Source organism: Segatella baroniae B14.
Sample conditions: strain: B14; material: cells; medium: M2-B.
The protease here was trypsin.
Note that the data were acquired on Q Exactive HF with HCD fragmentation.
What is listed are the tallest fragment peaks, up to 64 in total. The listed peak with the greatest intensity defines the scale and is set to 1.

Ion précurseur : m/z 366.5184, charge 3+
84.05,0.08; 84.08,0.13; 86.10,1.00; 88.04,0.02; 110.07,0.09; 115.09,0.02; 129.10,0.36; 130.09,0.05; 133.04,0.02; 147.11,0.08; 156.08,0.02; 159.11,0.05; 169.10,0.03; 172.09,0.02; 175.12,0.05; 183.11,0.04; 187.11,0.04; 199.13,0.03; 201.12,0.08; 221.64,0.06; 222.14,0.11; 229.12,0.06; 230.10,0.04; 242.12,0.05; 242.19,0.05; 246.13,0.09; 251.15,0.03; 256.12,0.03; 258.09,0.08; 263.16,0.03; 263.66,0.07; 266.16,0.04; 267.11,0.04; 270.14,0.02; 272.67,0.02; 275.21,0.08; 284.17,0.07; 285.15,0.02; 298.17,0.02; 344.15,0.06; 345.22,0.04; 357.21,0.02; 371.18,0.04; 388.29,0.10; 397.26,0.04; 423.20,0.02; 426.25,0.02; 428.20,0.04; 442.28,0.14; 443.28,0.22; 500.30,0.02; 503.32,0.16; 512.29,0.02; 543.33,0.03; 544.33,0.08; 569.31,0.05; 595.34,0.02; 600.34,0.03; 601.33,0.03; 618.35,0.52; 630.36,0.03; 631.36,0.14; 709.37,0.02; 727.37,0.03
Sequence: PC[+57.0215]IGTGDIHK
Conf.: confident
Calculated monoisotopic mass: 1096.5335 Da
Intensity explained: 44%
Protein match: Uncharacterized protein (PBR_2624, D8DYX9)
Position in protein: 131-140
Species: Segatella baroniae
Order taken from the database: P1-C2
Annotated peaks:
84.05,0.08 "unassigned"; 84.08,0.13 "Imm-K-NH3"; 86.10,1.00 "Imm-L/I"; 88.04,0.02 "Imm-D"; 110.07,0.09 "Imm-H"; 115.09,0.02 "unassigned"; 129.10,0.36 "y1-H2O"; 130.09,0.05 "y1-NH3"; 133.04,0.02 "Imm-C(cam)"; 147.11,0.08 "y1"; 156.08,0.02 "unassigned"; 159.11,0.05 "unassigned"; 169.10,0.03 "unassigned"; 172.09,0.02 "unassigned"; 175.12,0.05 "unassigned"; 183.11,0.04 "unassigned"; 187.11,0.04 "unassigned"; 199.13,0.03 "y3++"; 201.12,0.08 "unassigned"; 221.64,0.06 "unassigned"; 222.14,0.11 "unassigned"; 229.12,0.06 "unassigned"; 230.10,0.04 "a2"; 242.12,0.05 "unassigned"; 242.19,0.05 "unassigned"; 246.13,0.09 "unassigned"; 251.15,0.03 "unassigned"; 256.12,0.03 "unassigned"; 258.09,0.08 "b2"; 263.16,0.03 "unassigned"; 263.66,0.07 "unassigned"; 266.16,0.04 "y2-H2O"; 267.11,0.04 "unassigned"; 270.14,0.02 "unassigned"; 272.67,0.02 "unassigned"; 275.21,0.08 "unassigned"; 284.17,0.07 "y2"; 285.15,0.02 "y5++"; 298.17,0.02 "unassigned"; 344.15,0.06 "unassigned"; 345.22,0.04 "unassigned"; 357.21,0.02 "unassigned"; 371.18,0.04 "b3"; 388.29,0.10 "unassigned"; 397.26,0.04 "y3"; 423.20,0.02 "GDIH internal"; 426.25,0.02 "unassigned"; 428.20,0.04 "b4"; 442.28,0.14 "unassigned"; 443.28,0.22 "unassigned"; 500.30,0.02 "unassigned"; 503.32,0.16 "unassigned"; 512.29,0.02 "y4"; 543.33,0.03 "unassigned"; 544.33,0.08 "unassigned"; 569.31,0.05 "y5"; 595.34,0.02 "unassigned"; 600.34,0.03 "unassigned"; 601.33,0.03 "unassigned"; 618.35,0.52 "unassigned"; 630.36,0.03 "unassigned"; 631.36,0.14 "unassigned"; 709.37,0.02 "y7-H2O"; 727.37,0.03 "y7"